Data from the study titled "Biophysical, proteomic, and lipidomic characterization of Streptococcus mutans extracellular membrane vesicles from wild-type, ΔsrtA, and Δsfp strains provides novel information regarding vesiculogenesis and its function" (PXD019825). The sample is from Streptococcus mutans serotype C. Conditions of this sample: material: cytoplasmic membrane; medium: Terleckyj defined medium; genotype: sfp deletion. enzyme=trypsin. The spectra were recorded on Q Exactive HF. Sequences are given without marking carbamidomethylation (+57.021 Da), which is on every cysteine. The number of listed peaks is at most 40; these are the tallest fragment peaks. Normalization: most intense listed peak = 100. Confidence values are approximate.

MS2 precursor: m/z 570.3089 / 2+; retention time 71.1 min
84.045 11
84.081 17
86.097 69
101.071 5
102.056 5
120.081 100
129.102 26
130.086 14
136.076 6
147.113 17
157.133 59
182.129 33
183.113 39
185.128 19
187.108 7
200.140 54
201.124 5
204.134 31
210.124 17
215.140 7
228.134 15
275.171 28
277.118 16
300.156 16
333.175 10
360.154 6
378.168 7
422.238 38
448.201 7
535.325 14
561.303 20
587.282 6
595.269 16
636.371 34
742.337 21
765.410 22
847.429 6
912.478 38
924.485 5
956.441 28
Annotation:
- 147.113: y1
- 204.134: y2
- 275.171: y3
- 422.238: y4
- 535.325: y5
- 636.371: y6
- 765.410: y7
- 912.478: y8
- 228.134: b2
- 129.102: y1-H2O
- 130.086: y1-NH3
- 187.108: y2-NH3
- 210.124: b2-H2O
- 587.282: b5-H2O
- 847.429: b7-H2O
- 101.071: a1
- 200.140: a2
- 561.303: prec-H2O(2+)
- 215.140: int(TI)
- 277.118: int(FE)
- 360.154: int(FET-H2O)
- 378.168: int(FET)
- 84.045: imm E-H2O
- 84.081: imm K-NH3
- 86.097: imm L/I
- 102.056: imm E
- 120.081: imm F
First choice: QVFETIFAGK
P(correct): 99%
Not ruled out: nothing close
Modified residues: none | Theoretical neutral mass: 1138.6023 Da | Backbone bonds with an ion: 8 of 9 | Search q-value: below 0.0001
Probably mixed in: AIDVFFDGEK (2+), giving b2 185.128, b3 300.156, y3 333.175, y4 448.201, y5 595.269, y6 742.337